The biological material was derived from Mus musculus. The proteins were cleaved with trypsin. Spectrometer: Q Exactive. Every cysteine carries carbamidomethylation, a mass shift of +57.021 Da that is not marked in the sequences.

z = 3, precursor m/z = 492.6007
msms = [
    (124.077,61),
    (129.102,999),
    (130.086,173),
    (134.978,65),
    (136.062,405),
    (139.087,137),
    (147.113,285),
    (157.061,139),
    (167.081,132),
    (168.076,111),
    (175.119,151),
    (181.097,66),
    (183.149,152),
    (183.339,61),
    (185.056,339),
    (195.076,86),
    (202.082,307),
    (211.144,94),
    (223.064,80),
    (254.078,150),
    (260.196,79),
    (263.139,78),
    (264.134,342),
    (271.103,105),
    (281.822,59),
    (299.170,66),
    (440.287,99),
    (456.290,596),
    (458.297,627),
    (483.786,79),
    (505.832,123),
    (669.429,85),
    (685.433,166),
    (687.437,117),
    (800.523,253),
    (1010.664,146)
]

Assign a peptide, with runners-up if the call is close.
SNS[Phospho]PPILTKPTLK 99%

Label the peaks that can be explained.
[(129.102, "y1-H2O"), (130.086, "y1-NH3"), (147.113, "y1"), (185.056, "b2-NH3"), (202.082, "b2"), (260.196, "y2"), (271.103, "b3-H3PO4"), (440.287, "y4-H2O"), (458.297, "y4"), (505.832, "y9 2+"), (669.429, "y6-H2O"), (687.437, "y6"), (800.523, "y7"), (1010.664, "y9")]

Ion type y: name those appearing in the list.
y1, y2, y4, y6, y7 and y9.

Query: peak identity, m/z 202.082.
Identity of m/z 202.082: b2 - the first 2 residues (SN), charge 1+.

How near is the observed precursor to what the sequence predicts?
The theoretical m/z is 492.6005, which gives an error of +0.4 ppm.